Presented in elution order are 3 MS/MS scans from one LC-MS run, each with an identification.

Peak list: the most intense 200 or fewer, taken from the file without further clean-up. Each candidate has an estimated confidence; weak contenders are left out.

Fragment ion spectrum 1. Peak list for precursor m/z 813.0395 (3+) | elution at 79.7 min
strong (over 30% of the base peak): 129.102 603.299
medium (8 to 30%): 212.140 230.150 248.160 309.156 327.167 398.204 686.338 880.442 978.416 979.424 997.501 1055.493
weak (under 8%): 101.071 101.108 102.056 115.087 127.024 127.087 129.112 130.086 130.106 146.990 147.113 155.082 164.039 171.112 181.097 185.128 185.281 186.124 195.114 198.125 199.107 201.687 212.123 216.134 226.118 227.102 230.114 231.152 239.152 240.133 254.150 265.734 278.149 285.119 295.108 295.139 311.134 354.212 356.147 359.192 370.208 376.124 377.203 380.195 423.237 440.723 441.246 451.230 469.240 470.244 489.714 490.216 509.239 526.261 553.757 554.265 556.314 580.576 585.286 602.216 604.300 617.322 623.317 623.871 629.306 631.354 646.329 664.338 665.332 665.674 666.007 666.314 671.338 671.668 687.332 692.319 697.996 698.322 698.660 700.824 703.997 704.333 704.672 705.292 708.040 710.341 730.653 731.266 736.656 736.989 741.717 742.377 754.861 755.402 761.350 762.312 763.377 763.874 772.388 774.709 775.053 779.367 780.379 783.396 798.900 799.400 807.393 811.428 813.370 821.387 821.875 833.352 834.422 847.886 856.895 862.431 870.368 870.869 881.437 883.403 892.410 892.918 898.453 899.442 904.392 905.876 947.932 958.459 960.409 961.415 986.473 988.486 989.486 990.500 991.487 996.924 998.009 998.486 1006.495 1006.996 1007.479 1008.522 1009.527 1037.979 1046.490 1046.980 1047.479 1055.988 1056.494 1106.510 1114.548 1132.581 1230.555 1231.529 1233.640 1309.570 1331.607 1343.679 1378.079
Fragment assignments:
101.071 → imm. Q
101.108 → imm. K
102.056 → imm. E
127.087 → internal-GP-CO
129.102 → y1-H2O+
130.086 → y1-NH3+
130.106 → y1-H2O+ isotope
147.113 → y1+
155.082 → internal-GP
171.112 → internal-PT-CO
181.097 → internal-PT-H2O
195.114 → internal-PP
198.125 → internal-PQ-CO
199.107 → internal-PT
212.140 → b2-H2O+
226.118 → internal-PQ
227.102 → internal-PE
230.114 → internal-TQ
230.150 → b2+
231.152 → b2+ isotope
248.160 → y2+
309.156 → internal-PTQ-H2O
327.167 → internal-PTQ
354.212 → internal-PQK
356.147 → internal-PEE
359.192 → y3-H2O+
376.124 → internal-PPT[Phospho]
377.203 → y3+
398.204 → internal-PTQA
440.723 → y8-H3PO4++
469.240 → internal-PTQAA
470.244 → internal-PTQAA isotope
489.714 → y8++
490.216 → y8++ isotope
526.261 → internal-PTQAAG
556.314 → b5+
585.286 → y5-H2O+
603.299 → y5+
604.300 → y5+ isotope
686.338 → y6-H3PO4+
700.824 → y12-H3PO4++
705.292 → internal-PSS[Phospho]PQK
731.266 → internal-PPT[Phospho]PEE
736.656 → y20+++
736.989 → y20+++ isotope
755.402 → b8+
821.387 → y15-H3PO4++
856.895 → y16-H3PO4++
870.368 → y15++
870.869 → y15++ isotope
880.442 → y8-H3PO4+
881.437 → y8-H3PO4+ isotope
892.410 → y17-H3PO4++
892.918 → y17-H3PO4++ isotope
960.409 → y8-H2O+
961.415 → y8-H2O+ isotope
978.416 → y8+
979.424 → y8+ isotope
996.924 → y18-NH3++
1046.490 → b20-H3PO4++
1055.493 → y20-H3PO4++
1055.988 → y20-H3PO4++ isotope
1056.494 → y20-H3PO4++ 2nd isotope
1106.510 → y9+
1331.607 → b13+
Likeliest peptide: TKPTQAAGPSS[Phospho]PQKPPT[Phospho]PEETK (prob. 98%)
Modifications: phosphorylation on S11 and phosphorylation on T17
Calculated monoisotopic mass: 2436.0975 Da
Order taken from the database: T1-K2, P3-Q5, P9-Q13, P15-T17, P18-E19

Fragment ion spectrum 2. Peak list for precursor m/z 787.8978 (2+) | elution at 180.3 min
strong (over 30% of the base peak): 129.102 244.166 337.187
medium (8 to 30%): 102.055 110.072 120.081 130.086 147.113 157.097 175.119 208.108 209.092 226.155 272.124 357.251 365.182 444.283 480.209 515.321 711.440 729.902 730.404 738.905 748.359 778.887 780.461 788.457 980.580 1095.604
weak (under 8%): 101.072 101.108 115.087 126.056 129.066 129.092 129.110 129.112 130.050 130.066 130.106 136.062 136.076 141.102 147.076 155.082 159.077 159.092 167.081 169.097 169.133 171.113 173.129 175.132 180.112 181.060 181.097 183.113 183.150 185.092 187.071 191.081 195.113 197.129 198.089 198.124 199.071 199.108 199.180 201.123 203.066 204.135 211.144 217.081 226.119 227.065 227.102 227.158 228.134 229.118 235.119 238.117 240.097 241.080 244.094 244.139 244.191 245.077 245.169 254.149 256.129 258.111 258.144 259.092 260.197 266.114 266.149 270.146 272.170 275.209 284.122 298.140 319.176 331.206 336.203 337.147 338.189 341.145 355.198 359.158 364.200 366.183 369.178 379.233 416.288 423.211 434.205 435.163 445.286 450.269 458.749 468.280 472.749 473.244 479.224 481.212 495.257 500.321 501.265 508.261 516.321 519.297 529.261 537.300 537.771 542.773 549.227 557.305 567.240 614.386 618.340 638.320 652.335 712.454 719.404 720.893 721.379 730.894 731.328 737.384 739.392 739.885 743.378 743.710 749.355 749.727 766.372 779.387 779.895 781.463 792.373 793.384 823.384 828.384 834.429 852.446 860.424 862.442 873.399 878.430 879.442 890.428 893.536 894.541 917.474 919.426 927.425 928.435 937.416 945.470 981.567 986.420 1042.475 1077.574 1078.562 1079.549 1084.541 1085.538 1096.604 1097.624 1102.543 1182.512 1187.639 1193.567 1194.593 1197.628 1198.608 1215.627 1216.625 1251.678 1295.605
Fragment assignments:
101.072 → a1+
101.108 → imm. K
129.102 → y1-H2O+
130.086 → y1-NH3+
147.113 → y1+
198.124 → a2+
208.108 → b2-H2O+
209.092 → b2-NH3+
226.119 → b2+
226.155 → y2-H2O+
227.158 → y2-H2O+ isotope
244.166 → y2+
245.169 → y2+ isotope
254.149 → internal-PGV
258.144 → internal-VAS
266.114 → b3-NH3+
272.124 → internal-GVD
355.198 → internal-PVAS
357.251 → y3+
359.158 → internal-GVDS
364.200 → b4-H2O+
365.182 → b4-NH3+
366.183 → b4-NH3+ isotope
369.178 → internal-PGVD
435.163 → internal-S[Phospho]PVA
444.283 → y4+
445.286 → y4+ isotope
468.280 → internal-PVASL
479.224 → b5-H2O+
480.209 → b5-NH3+
481.212 → b5-NH3+ isotope
515.321 → y5+
516.321 → y5+ isotope
567.240 → b6-NH3+
614.386 → y6+
638.320 → y12-NH3++
711.440 → y7+
738.905 → precursor-H3PO4++
766.372 → b8-H3PO4+
778.887 → precursor-H2O++
779.387 → precursor-H2O++ isotope
779.895 → precursor-H2O++ 2nd isotope
780.461 → y8-H3PO4+
781.463 → y8-H3PO4+ isotope
860.424 → y8-H2O+
878.430 → y8+
980.580 → y10-H3PO4+
1078.562 → y10+
1095.604 → y11-H3PO4+
1096.604 → y11-H3PO4+ isotope
Likeliest peptide: QPGVDSLS[Phospho]PVASLPK (prob. 99%)
Modifications: phosphorylation on S8
Calculated monoisotopic mass: 1573.7753 Da
Order taken from the database: Q1-P2, G3-D5, S6-L7

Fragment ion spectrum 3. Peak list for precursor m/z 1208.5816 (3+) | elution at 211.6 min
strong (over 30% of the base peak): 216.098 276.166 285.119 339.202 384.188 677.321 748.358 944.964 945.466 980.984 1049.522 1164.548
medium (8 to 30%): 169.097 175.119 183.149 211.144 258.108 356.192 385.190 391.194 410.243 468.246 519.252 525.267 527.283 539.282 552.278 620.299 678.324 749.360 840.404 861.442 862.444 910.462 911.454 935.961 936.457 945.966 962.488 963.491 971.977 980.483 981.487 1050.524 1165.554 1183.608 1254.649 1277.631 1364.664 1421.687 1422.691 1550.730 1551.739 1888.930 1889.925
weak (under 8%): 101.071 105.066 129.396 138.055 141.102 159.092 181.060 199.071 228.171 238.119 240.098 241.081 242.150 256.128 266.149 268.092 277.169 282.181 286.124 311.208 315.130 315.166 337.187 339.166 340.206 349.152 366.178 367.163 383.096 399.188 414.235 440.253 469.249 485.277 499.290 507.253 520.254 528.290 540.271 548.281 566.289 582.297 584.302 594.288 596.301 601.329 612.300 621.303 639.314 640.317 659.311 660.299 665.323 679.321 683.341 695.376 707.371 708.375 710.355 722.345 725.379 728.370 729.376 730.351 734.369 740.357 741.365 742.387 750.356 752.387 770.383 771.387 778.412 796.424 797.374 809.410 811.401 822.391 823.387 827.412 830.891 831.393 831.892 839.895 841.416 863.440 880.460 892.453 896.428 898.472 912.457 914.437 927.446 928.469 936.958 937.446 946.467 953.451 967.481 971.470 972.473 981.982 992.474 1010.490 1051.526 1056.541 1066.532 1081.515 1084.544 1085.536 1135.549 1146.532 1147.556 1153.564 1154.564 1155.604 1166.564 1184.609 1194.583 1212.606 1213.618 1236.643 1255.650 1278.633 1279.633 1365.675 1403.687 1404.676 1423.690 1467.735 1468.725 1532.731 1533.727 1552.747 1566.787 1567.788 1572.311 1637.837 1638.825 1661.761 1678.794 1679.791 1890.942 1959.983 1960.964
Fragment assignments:
101.071 → imm. Q
141.102 → internal-PA-CO
159.092 → imm. W
169.097 → internal-PA
175.119 → y1+
183.149 → internal-PL-CO
199.071 → b2-NH3+
211.144 → internal-PL
216.098 → b2+
238.119 → internal-PAS-H2O
240.098 → internal-QE-H2O
242.150 → internal-LQ
256.128 → internal-PAS
258.108 → internal-QE
276.166 → y2+
277.169 → y2+ isotope
282.181 → internal-APL
285.119 → b3-H3PO4+
286.124 → b3-H3PO4+ isotope
315.130 → internal-QEG
315.166 → internal-GSGL
339.166 → y6++
339.202 → internal-PLQ
340.206 → internal-PLQ isotope
383.096 → b3+
384.188 → b4-H3PO4+
385.190 → b4-H3PO4+ isotope
391.194 → y3+
468.246 → internal-PLQE
469.249 → internal-PLQE isotope
519.252 → y4+
520.254 → y4+ isotope
525.267 → y10++
527.283 → internal-PASTGL
528.290 → internal-PASTGL isotope
552.278 → b6-H3PO4+
612.300 → internal-PLQEGS
620.299 → y5+
621.303 → y5+ isotope
639.314 → y12++
659.311 → y6-H2O+
660.299 → y6-NH3+
677.321 → y6+
678.324 → y6+ isotope
679.321 → y6+ 2nd isotope
730.351 → y7-H2O+
740.357 → b8-H3PO4+
741.365 → b8-H3PO4+ isotope
748.358 → y7+
749.360 → y7+ isotope
750.356 → y7+ 2nd isotope
797.374 → b9-H3PO4+
830.891 → y16-H2O++
831.393 → y16-H2O++ isotope
831.892 → y16-H2O++ 2nd isotope
839.895 → y16++
861.442 → y8+
862.444 → y8+ isotope
863.440 → y8+ 2nd isotope
910.462 → b10-H3PO4+
935.961 → y18-H2O++
936.457 → y18-NH3++
936.958 → y18-NH3++ isotope
944.964 → y18++
945.466 → y18++ isotope
945.966 → y18++ 2nd isotope
946.467 → y18++ 3rd isotope
962.488 → y9+
963.491 → y9+ isotope
967.481 → b11-H3PO4+
971.470 → y19-H2O++
971.977 → y19-H2O++ isotope
972.473 → y19-H2O++ 2nd isotope
980.483 → y19++
980.984 → y19++ isotope
981.487 → y19++ 2nd isotope
981.982 → y19++ 3rd isotope
1049.522 → y10+
1050.524 → y10+ isotope
1051.526 → y10+ 2nd isotope
1146.532 → y11-H2O+
1153.564 → b12-H3PO4+
1154.564 → b12-H3PO4+ isotope
1164.548 → y11+
1165.554 → y11+ isotope
1166.564 → y11+ 2nd isotope
1277.631 → y12+
1278.633 → y12+ isotope
1279.633 → y12+ 2nd isotope
1364.664 → y13+
1365.675 → y13+ isotope
1403.687 → y14-H2O+
1421.687 → y14+
1422.691 → y14+ isotope
1423.690 → y14+ 2nd isotope
1532.731 → y15-H2O+
1533.727 → y15-H2O+ isotope
1550.730 → y15+
1551.739 → y15+ isotope
1552.747 → y15+ 2nd isotope
1566.787 → b17-H3PO4+
1567.788 → b17-H3PO4+ isotope
1637.837 → b18-H3PO4+
1661.761 → y16-NH3+
1678.794 → y16+
1679.791 → y16+ isotope
1888.930 → y18+
1889.925 → y18+ isotope
1890.942 → y18+ 2nd isotope
Likeliest peptide: SQS[Phospho]VPASTGLGWGSGLVAPLQEGSIDSTLAGTQDTR (prob. 90%)
Modifications: phosphorylation on S3
Calculated monoisotopic mass: 3622.7152 Da
Order taken from the database: S1-Q2, V4-V17, P19-L20

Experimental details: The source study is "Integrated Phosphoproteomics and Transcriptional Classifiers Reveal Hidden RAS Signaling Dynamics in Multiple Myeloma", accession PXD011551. Sample organism: Homo sapiens. Experimental condition: health: multiple myeloma; strain: AMO-1; extract: phosphopeptide enrichment (Fe3+-IMAC). Cleavage enzyme: trypsin. Fragmentation was carried out by HCD, with Q Exactive Plus as the instrument.